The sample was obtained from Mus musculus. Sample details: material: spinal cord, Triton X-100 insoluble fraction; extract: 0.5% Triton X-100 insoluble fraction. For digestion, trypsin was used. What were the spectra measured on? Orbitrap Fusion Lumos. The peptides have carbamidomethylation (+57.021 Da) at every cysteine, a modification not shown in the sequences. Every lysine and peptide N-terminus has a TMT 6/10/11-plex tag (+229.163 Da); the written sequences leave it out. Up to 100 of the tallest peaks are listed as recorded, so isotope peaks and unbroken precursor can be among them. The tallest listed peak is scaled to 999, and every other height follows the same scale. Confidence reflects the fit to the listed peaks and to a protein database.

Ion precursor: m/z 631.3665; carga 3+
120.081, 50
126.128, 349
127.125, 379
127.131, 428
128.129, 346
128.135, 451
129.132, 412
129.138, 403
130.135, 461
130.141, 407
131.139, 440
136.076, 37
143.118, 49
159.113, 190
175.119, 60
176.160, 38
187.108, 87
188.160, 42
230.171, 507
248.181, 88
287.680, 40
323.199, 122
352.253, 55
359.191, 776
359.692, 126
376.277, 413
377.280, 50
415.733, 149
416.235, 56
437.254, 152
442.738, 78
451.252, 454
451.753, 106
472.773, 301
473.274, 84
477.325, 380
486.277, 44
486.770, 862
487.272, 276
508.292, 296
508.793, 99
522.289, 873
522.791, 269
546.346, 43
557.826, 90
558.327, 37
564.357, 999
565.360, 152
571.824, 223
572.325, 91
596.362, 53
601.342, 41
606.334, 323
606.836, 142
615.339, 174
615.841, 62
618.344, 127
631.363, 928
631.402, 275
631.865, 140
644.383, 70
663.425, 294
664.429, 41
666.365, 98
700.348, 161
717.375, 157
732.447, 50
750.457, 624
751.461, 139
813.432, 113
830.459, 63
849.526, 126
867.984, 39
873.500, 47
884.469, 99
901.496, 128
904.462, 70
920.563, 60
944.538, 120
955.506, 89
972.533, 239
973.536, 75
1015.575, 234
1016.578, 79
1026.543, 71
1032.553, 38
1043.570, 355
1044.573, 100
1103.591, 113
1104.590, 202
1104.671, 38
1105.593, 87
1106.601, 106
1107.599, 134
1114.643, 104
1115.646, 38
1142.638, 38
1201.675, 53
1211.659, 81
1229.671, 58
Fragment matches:
376.277 y1 +K
477.325 y2 +T
564.357 y3 +S
663.425 y4 +V
750.457 y5 +S
849.526 y6 +V
920.563 y7 +A
717.375 b4
359.191 b4++
830.459 b5 +L
415.733 b5++
901.496 b6 +A
451.252 b6++
972.533 b7 +A
486.770 b7++
1043.570 b8 +A
522.289 b8++
1142.638 b9 +V
571.824 b9++
1229.671 b10 +S
615.339 b10++
546.346 y3-H2O
732.447 y5-H2O
700.348 b4-NH3
813.432 b5-NH3
884.469 b6-NH3
442.738 b6-NH3++
955.506 b7-NH3
1026.543 b8-NH3
1211.659 b10-H2O
606.334 b10-H2O++
873.500 a6
944.538 a7
1015.575 a8
1114.643 a9
1201.675 a10
631.363 precursor+++
159.113 int. VS-CO
187.108 int. VS
230.171 intact tag
126.128 reporter ion
127.125 reporter ion
127.131 reporter ion
128.129 reporter ion
128.135 reporter ion
129.132 reporter ion
129.138 reporter ion
130.135 reporter ion
130.141 reporter ion
131.139 reporter ion
359.692 b4++ 13C
377.280 y1 13C
416.235 b5++ 13C
451.753 b6++ 13C
487.272 b7++ 13C
522.791 b8++ 13C
565.360 y3 13C
572.325 b9++ 13C
606.836 b10-H2O++ 13C
615.841 b10++ 13C
664.429 y4 13C
751.461 y5 13C
973.536 b7 13C
1016.578 a8 13C
1044.573 b8 13C
1115.646 a9 13C
Leading candidate: SREDLAAAVSVSTK
Reliability: 99%
Molecular formula: C75[13C]8H144N20[15N]2O27 | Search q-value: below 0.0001 | Protein: Tight junction protein 2 (Tjp2, Q9Z0U1) | Residues: 684-697 | Organism: Mus musculus | Order not fixed by the main ion series: S1-D4